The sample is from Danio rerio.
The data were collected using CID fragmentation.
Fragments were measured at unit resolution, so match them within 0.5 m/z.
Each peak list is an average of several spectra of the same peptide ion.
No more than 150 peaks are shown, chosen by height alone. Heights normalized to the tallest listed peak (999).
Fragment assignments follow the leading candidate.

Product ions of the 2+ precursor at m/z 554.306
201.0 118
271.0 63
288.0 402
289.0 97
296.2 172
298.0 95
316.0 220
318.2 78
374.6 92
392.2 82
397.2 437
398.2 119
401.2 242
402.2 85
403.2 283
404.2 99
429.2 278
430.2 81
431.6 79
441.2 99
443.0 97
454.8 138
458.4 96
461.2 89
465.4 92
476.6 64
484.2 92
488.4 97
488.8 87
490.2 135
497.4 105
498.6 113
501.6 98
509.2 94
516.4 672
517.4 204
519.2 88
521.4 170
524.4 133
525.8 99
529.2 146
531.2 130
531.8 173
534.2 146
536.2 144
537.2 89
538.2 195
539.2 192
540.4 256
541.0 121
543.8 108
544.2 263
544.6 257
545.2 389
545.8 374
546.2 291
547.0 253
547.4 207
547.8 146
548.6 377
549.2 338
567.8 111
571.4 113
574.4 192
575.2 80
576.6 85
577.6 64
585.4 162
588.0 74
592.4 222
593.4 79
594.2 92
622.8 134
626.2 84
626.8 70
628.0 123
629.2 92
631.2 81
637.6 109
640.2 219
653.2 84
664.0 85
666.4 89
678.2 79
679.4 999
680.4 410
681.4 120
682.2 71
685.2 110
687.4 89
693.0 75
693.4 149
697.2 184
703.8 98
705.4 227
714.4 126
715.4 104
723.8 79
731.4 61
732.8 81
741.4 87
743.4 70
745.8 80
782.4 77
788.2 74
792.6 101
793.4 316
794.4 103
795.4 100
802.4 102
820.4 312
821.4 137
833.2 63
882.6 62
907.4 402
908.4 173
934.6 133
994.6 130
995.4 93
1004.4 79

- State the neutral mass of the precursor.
  1106.597 Da, the result of (m/z minus 1.00728) times 2.

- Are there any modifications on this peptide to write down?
  No, there is none to report.

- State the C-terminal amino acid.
  Residue: arginine (R).

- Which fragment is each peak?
  y3 +DLR (403.2), y4 +L (516.4), y5 +Y (679.4), y6^2 +L (397.2), y7 +D (907.4), y8 +S (994.6), b2 +IS (201.0), b3 +D (316.0), b4 +L (429.2), b5 +Y (592.4), b6 +L (705.4), b7 +D (820.4), b6-H2O (687.4), b7-H2O (802.4), y2 or a3 (288.0), parent-H2O^2 (545.2), y3+i (404.2), b4+i (430.2), y4+i (517.4), b5+i (593.4), y5+i (680.4), b7+i (821.4), y7+i (908.4), y8+i (995.4)

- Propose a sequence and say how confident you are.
  ISDLYLDLR (firm)

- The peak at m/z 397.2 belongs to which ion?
  The peak at m/z 397.2 is assigned to y6^2, which represents the last 6 residues (LYLDLR), charge 2+.